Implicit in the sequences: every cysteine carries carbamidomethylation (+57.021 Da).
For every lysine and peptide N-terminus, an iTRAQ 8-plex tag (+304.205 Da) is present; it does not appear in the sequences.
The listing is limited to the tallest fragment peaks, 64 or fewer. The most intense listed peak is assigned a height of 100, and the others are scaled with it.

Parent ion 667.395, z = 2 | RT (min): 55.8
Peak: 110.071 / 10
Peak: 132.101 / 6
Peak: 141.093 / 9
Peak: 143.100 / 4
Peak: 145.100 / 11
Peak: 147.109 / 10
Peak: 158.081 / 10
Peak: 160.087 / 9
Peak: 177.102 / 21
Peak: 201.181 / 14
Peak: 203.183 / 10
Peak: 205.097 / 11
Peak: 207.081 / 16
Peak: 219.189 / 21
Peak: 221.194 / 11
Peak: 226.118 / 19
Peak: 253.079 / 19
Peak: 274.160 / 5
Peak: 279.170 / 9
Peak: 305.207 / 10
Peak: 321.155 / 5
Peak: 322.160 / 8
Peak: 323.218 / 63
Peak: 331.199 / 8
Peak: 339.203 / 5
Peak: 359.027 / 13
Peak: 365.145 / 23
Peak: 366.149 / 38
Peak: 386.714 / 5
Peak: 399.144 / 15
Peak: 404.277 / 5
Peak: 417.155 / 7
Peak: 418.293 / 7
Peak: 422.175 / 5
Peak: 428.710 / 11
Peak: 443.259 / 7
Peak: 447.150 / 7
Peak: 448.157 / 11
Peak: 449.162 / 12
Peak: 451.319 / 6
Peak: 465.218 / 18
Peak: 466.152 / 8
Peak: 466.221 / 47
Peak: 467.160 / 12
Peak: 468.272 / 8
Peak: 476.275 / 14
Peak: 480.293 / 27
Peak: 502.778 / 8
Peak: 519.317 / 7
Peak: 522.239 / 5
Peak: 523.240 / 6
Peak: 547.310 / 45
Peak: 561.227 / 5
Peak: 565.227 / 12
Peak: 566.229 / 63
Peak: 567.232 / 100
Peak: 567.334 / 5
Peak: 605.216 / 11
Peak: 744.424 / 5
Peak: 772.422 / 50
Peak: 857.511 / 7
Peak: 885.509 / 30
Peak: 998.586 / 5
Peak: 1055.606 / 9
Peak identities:
132.101,y(1)
279.170,y(2)
476.275,b(2)
547.310,b(3)
772.422,b(5)
885.509,b(6)
998.586,b(7)
1055.606,b(8)
519.317,a(3)
744.424,a(5)
857.511,a(6)
Candidate: GNAPQLIGFL, 0.99
Mods: only the fixed ones; Molecular formula: C55[13C]7H100N15[15N]O16; Explained intensity: 19%; Bonds covered: 7 of 9; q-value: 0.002; Species: Penaeus vannamei; Measured neutral mass: 1332.775 Da; Cleavage: one end was not made by the enzyme; Order not shown by the fragments: G1-N2, P4-Q5

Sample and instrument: organism=Penaeus vannamei. Sample details: material: hepatopancreas; treatment: white spot syndrome virus infection; time: 12 h post infection. Enzymatic digestion was performed using trypsin. The data come from Q Exactive HF.